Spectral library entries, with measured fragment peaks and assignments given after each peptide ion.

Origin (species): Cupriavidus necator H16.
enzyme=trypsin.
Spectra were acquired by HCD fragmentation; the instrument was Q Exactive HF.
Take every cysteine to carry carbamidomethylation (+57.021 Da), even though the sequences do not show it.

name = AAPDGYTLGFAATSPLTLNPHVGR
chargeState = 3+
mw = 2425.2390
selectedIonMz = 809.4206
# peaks
[175.119] 10 y1
[213.087] 16 internal PD
[216.102] 11
[232.141] 19 y2
[270.109] 12 internal PDG
[283.164] 11 y5 2+
[294.181] 9
[299.103] 9
[316.129] 14
[331.209] 11 y3
[401.214] 56
[405.177] 15
[433.172] 11 internal PDGY
[461.718] 8
[516.246] 9
[552.320] 37 y10 2+
[565.321] 65 y5
[573.266] 9
[582.272] 9
[595.836] 10 y11 2+
[647.305] 8 internal PDGYTL
[679.364] 42 y6
[686.349] 43
[792.448] 26 y7
[799.431] 16
[819.441] 10 y16 2+
[851.394] 12
[893.496] 34 y8
[913.473] 30
[922.429] 13
[993.468] 13 b10
[1006.579] 14 y9
[1060.543] 23
[1103.632] 100 y10
[1163.538] 12
[1190.665] 31 y11
[1291.715] 24 y12
[1303.629] 35
[1362.752] 13 y13
[1432.673] 10
Chance of being right: 99%

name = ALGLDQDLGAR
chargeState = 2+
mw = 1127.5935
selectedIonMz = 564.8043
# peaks
[84.045] 7 imm Q-NH3
[84.081] 10
[86.097] 97 imm L/I
[89.060] 7
[110.072] 17
[120.081] 10
[129.102] 16
[130.086] 7
[133.086] 6
[136.076] 7
[143.118] 45 internal LG-CO
[147.113] 14
[157.134] 100 a2
[171.113] 37 internal LG
[173.129] 6
[175.119] 15 y1
[185.092] 27
[185.129] 40 b2
[209.589] 7
[242.150] 39 b3
[246.181] 7
[270.181] 11
[284.161] 10
[303.178] 14 y3
[327.239] 9
[416.261] 23 y4
[431.196] 6
[531.289] 15 y5
[534.276] 9
[583.356] 7
[659.347] 28 y6
[696.440] 6
[774.374] 63 y7
[779.476] 7
[789.448] 26
[843.474] 7
[860.484] 26
[887.458] 11 y8
[944.480] 75 y9
[959.553] 12
Chance of being right: 99%

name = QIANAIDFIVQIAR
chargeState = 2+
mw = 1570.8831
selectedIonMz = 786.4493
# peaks
[120.081] 14 imm F
[129.066] 12
[169.134] 8
[175.119] 20 y1
[186.087] 23 internal AN
[196.145] 26
[197.129] 37
[214.155] 93 a2
[224.140] 18 b2-H2O
[225.123] 8 b2-NH3
[242.150] 36 b2
[246.156] 14 y2
[257.125] 11 internal ANA
[295.177] 16 b3-H2O
[296.161] 12 b3-NH3
[313.187] 19 b3
[325.187] 9
[359.240] 10 y3
[365.182] 9
[382.208] 9
[410.203] 23 b4-NH3
[480.256] 13 b5-H2O
[481.240] 71 b5-NH3
[487.299] 20 y4
[498.267] 11 b5
[549.304] 10
[586.367] 29 y5
[699.451] 22 y6
[768.931] 8
[769.431] 8
[777.444] 61 prec-H2O 2+
[825.393] 8
[846.520] 47 y7
[897.374] 10
[961.547] 100 y8
[1074.631] 62 y9
[1145.669] 31 y10
[1221.630] 9
[1259.712] 35 y11
[1330.749] 72 y12
Chance of being right: 99%

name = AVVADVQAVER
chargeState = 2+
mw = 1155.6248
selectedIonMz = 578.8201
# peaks
[84.045] 10 imm E-H2O
[86.097] 31
[101.071] 9 imm Q
[110.072] 11
[129.102] 13
[136.076] 19
[143.118] 95 a2
[147.113] 16
[171.113] 100 b2
[175.119] 19 y1
[181.097] 33
[183.113] 11
[201.124] 27
[207.113] 14
[210.197] 10
[215.139] 10
[225.160] 10
[245.096] 24
[270.181] 28 b3
[286.139] 15 internal VAD
[303.178] 11
[322.176] 13
[474.267] 16 y4
[514.793] 18
[537.787] 10
[546.793] 25
[588.310] 11
[599.286] 20
[602.326] 31 y5
[634.356] 11
[698.354] 21
[701.394] 37 y6
[811.439] 13
[816.422] 52 y7
[859.461] 11
[864.457] 11
[887.459] 75 y8
[912.488] 9
[928.456] 12
[986.527] 47 y9
Chance of being right: 99%

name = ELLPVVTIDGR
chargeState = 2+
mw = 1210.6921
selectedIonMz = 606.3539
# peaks
[84.045] 3 imm E-H2O
[86.097] 56 imm L/I
[102.055] 3 a1
[110.072] 7
[120.081] 10
[129.102] 3
[136.076] 7
[143.118] 3
[147.113] 3
[159.092] 7
[169.134] 30 internal PV-CO
[175.119] 7 y1
[183.149] 17 internal LP-CO
[197.129] 34 internal PV
[201.124] 2 internal VT
[211.144] 16 internal LP
[215.139] 44 a2
[217.082] 4
[225.124] 11 b2-H2O
[232.141] 25 y2
[243.134] 63 b2
[296.197] 9 internal PVV
[310.213] 3 internal LPV
[324.228] 4 internal LLP
[347.168] 4 y3
[356.218] 4 b3
[428.748] 35 y8 2+
[460.252] 6 y4
[485.291] 5 y9 2+
[561.299] 25 y5
[660.368] 44 y6
[748.392] 3
[748.894] 3
[759.436] 12 y7
[816.447] 4
[856.489] 100 y8
[884.501] 3
[887.482] 7
[969.576] 9 y9
[1000.568] 6
Chance of being right: 99%